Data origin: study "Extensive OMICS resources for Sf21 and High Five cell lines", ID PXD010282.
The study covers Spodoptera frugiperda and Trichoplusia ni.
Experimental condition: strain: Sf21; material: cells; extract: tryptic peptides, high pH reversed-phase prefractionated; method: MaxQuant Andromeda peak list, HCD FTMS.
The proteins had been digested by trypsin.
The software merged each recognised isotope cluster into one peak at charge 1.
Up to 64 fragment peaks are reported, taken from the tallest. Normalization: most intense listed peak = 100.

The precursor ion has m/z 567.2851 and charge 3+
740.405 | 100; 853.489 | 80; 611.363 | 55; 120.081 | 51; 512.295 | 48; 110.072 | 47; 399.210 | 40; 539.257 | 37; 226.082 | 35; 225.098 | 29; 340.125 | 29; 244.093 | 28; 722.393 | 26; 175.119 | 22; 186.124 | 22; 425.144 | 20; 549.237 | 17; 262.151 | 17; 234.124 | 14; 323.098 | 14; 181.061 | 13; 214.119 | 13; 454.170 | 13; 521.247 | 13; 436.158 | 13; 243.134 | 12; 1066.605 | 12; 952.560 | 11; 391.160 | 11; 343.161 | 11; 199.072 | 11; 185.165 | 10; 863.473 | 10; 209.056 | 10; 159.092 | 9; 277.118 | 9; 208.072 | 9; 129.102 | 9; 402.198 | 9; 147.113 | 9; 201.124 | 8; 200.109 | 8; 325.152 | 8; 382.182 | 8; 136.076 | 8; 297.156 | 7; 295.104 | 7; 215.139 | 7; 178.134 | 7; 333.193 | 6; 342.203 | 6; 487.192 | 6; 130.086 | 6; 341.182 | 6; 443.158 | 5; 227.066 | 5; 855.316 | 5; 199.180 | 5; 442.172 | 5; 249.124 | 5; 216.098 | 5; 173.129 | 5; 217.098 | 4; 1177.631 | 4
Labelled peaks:
y1 175.119
y2 262.151
y3 399.210
y3(2+) 200.109
y4 512.295
y5 611.363
y6 740.405
y7 853.489
y8 952.560
y9 1066.605
b2 244.093
y3-17 382.182
y6-18 722.393
y10-18 1177.631
b2-18 226.082
b2-17 227.066
b3-18 340.125
b4-18 487.192
a2 216.098
int. NV-28 186.124
int. NV 214.119
int. IE-28 215.139
int. HS 225.098
int. IE 243.134
int. FE-28 249.124
int. FE 277.118
int. ENV-18 325.152
int. VIE 342.203
int. ENV 343.161
int. NFE 391.160
immonium H 110.072
immonium F 120.081
Rank 1: ENNFENVIEVIHSR
Probability: 99%
Modifications: none
Chemical formula: C73H114N22O25
Calculated mass: 1698.8325 Da
Error: +0.5 ppm
Backbone bonds with an ion: 10 of 13
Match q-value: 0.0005
Measured neutral mass: 1698.833 Da